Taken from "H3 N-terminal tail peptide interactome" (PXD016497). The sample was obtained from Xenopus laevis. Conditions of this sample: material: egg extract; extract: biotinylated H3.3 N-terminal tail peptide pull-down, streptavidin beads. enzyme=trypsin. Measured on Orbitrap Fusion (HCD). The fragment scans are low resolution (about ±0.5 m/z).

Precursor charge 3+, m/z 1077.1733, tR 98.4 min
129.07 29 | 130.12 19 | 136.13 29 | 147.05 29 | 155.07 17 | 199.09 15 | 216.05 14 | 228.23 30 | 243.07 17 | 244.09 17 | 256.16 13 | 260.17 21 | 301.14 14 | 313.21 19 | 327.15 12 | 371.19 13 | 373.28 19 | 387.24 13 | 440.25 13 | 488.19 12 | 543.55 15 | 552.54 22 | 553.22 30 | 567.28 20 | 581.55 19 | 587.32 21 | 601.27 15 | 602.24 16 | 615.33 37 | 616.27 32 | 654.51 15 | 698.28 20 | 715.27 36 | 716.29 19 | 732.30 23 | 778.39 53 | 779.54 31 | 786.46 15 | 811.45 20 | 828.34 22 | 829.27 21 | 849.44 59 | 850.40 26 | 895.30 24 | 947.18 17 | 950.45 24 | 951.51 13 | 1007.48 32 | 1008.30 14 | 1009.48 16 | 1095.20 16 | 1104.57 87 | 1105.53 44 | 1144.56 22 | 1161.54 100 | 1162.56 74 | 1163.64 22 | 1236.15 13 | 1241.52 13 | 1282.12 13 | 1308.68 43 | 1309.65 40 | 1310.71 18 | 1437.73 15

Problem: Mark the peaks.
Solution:
- 147.05: y1 +K
- 260.17: y2 +I
- 373.28: y3 +L
- 615.33: y6 +GNA
- 778.39: y7 +Y
- 849.44: y8 +A
- 950.45: y9 +T
- 1007.48: y10 +G
- 1104.57: y11 +P
- 553.22: y11++
- 1161.54: y12 +G
- 581.55: y12++
- 1308.68: y13 +F
- 1437.73: y14 +E
- 228.23: b2 +IN
- 587.32: b5 +TEE
- 715.27: b6 +Q
- 828.34: b7 +L
- 129.07: y1-H2O
- 1144.56: y12-NH3
- 440.25: b4-H2O
- 698.28: b6-NH3
- 1009.48: b9-H2O
- 301.14: a3
- 811.45: b14++ or b7-NH3
- 136.13: Y immonium
- 716.29: b6 iso1
- 779.54: y7 iso1
- 850.40: y8 iso1
- 951.51: y9 iso1
- 1008.30: y10 iso1
- 1105.53: y11 iso1
- 1162.56: y12 iso1
- 1309.65: y13 iso1

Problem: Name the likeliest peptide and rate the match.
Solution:
1. INTEEQLAQYMNDAGNEFGPGTAYGNALIK, probability 99%

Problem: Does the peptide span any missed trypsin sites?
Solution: Missed sites: 0.

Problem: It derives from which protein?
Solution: Endophilin-B1 (sh3glb1.L, A0A8J1MYD3), residues 88 to 117.